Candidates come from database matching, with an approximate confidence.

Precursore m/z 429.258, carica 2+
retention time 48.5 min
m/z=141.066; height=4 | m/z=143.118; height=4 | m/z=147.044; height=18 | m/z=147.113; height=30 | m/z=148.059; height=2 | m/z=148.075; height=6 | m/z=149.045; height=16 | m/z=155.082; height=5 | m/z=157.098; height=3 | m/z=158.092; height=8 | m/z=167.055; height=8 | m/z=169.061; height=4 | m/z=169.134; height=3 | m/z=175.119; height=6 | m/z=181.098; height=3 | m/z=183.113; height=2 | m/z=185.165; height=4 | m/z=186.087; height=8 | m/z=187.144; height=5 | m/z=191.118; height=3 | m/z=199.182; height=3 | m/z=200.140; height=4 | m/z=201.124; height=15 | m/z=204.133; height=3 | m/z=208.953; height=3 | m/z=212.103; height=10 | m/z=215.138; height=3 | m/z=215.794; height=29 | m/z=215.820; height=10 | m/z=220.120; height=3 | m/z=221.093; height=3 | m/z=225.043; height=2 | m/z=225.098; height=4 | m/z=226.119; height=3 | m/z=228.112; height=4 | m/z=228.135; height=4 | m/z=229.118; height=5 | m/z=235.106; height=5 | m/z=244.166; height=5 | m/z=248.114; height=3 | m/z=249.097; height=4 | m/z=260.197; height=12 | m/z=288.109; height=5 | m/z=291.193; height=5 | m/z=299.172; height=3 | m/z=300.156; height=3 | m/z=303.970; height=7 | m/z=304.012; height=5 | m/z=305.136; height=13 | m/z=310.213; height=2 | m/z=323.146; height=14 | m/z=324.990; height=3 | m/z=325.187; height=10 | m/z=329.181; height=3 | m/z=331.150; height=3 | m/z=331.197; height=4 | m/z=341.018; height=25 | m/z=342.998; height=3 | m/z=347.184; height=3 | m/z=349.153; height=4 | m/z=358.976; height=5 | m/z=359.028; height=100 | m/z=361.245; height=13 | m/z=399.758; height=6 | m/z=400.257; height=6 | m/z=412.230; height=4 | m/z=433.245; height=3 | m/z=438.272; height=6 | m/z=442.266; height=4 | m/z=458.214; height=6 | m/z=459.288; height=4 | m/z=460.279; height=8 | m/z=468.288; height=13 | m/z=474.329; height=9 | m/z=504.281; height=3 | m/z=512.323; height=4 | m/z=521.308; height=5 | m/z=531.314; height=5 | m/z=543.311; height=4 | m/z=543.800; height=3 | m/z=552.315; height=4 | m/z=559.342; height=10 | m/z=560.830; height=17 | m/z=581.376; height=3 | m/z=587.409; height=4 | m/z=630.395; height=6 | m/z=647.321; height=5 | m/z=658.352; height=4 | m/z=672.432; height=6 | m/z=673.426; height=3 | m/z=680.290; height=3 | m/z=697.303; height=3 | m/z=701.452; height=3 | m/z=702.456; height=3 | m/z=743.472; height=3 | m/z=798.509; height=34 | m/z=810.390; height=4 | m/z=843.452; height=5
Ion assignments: 147.113 is y1, 260.197 is y2, 559.342 is y5, 460.279 is y4, 186.087 is b2, 158.092 is a2, 672.432 is y6, 169.061 is b2-NH3, 442.266 is y4-H2O, 743.472 is y7, 299.172 is b3
Ranking: {"NAIVEALK": "very likely, 90%"}
Elemental formula: C38H68N10O12; Calculated mass: 856.5018 Da; Intensity explained: 13%; Backbone bonds with an ion: 6 of 7; Protein match: Thyroid hormone receptor interactor 11 (TRIP11, A0A3Q1MQ84); Position in protein: 707-714; Taxon: Bos taurus
Apparently also in the isolation window: YGQHPNIITLK (3+, m/z 428.58): 221.093 is b2, 349.153 is b3, 361.245 is y3, 474.329 is y4, 587.409 is y5, 697.303 is b6, 701.452 is y6, 798.509 is y7, 810.390 is b7

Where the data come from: Sample organism: Bos taurus. The sample: material: hypothalamic arcuate nucleus. The proteins were cleaved with trypsin. Run on Q Exactive HF, fragmented with HCD.